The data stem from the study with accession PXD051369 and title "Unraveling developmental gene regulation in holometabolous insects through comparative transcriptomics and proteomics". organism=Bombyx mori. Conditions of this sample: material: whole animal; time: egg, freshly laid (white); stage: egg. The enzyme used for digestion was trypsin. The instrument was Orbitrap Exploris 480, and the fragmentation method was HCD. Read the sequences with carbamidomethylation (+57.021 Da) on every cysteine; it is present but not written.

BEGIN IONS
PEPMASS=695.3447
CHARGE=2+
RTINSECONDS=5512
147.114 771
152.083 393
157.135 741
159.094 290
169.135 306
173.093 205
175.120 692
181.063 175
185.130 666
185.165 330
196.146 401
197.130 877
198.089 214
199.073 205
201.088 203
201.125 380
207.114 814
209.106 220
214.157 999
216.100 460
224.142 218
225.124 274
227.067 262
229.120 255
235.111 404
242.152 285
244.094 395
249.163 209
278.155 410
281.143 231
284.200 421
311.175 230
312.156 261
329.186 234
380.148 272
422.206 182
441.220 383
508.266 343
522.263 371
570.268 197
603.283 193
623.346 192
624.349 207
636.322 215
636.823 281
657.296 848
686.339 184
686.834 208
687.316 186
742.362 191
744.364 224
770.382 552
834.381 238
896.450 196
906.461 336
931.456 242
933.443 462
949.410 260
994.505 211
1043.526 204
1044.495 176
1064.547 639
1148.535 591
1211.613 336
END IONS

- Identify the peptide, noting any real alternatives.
  QLSQYISEYMK (confidence 0.99)

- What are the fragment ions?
  214.16 a2, 657.30 y5, 147.11 y1, 1148.54 y9, 770.38 y6, 933.44 y7, 278.16 y2, 441.22 y3, 242.15 b2, 225.12 b2-NH3, 380.15 internal SEY, 312.16 b3-NH3, 931.46 b8-H2O, 329.19 b3, 311.18 b3-H2O, 224.14 b2-H2O, 686.83 parent-NH3(2+), 570.27 y4, 603.28 b5-NH3, 686.34 parent-H2O(2+)

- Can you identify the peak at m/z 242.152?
  Peak at m/z 242.152, assigned b2: the first 2 residues (QL), charge 1+.

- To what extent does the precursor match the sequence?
  We calculate m/z 695.3396, so the error is +7.4 ppm.

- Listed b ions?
  b2 and b3.

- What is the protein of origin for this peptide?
  Vitellogenin (VG, Q27309), residues 902 to 912 (shared; other genes: 1).